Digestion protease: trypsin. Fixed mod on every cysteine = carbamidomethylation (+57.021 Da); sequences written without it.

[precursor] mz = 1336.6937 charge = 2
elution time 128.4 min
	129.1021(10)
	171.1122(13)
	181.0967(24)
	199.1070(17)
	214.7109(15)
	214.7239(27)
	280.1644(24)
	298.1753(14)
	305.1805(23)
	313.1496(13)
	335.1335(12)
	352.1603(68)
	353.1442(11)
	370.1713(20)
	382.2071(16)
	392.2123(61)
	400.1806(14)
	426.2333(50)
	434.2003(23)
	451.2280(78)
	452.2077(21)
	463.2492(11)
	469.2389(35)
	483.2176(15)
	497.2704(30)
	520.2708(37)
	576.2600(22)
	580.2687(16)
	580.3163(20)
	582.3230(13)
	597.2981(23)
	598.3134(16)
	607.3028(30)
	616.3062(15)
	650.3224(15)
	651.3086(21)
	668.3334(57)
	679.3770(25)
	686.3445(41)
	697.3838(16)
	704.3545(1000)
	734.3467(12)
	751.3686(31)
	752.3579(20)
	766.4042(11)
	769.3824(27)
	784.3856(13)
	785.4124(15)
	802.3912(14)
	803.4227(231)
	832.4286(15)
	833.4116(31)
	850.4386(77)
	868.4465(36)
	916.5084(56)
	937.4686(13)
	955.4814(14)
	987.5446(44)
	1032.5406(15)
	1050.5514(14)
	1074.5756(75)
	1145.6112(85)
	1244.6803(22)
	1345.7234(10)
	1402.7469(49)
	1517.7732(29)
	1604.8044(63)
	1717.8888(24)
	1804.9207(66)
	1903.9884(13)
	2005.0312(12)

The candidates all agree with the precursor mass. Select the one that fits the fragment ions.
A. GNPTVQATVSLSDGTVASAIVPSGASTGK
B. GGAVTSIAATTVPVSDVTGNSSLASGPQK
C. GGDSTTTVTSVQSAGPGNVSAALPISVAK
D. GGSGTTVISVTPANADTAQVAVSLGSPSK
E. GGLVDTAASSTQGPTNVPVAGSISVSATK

Answer: A
Matched fragment ions of the b and y series: 27 for A, 0 for B, 0 for C, 1 for D and 0 for E.

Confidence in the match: 0.99
Matched peaks: 704.3545 y8 | 803.4227 y9 | 1145.6112 y13 | 451.2280 b5-H2O | 850.4386 b9-H2O | 1074.5756 y12 | 352.1603 b4-H2O | 1804.9207 y20 | 1604.8044 y18 | 392.2123 y4 | 668.3334 b7 | 916.5084 y10 | 426.2333 internal-PTVQ | 1402.7469 y16 | 987.5446 y11 | 686.3445 y8-H2O | 520.2708 y6 | 868.4465 b9 | 469.2389 b5 | 751.3686 b8-H2O | 607.3028 y7 | 497.2704 internal-PTVQA | 1517.7732 y17 | 769.3824 b8 | 280.1644 internal-PTV-H2O | 181.0967 internal-PT-H2O | 1717.8888 y19 | 305.1805 y3 | 597.2981 b6 | 1244.6803 y14 | 651.3086 b7-NH3 | 452.2077 b5-NH3 | 752.3579 b8-NH3 | 370.1713 b4 | 199.1070 internal-PT | 580.2687 b6-NH3 | 598.3134 internal-PTVQAT | 650.3224 b7-H2O | 785.4124 y9-H2O | 1050.5514 b11-H2O | 298.1753 internal-PTV | 400.1806 internal-PSGAS | 955.4814 b10 | 171.1122 internal-VA | 937.4686 b10-H2O | 313.1496 internal-NPT | 1903.9884 y21 | 2005.0312 y22 | 353.1442 b4-NH3 | 463.2492 y5 | 1345.7234 y15 | 129.1021 y1-H2O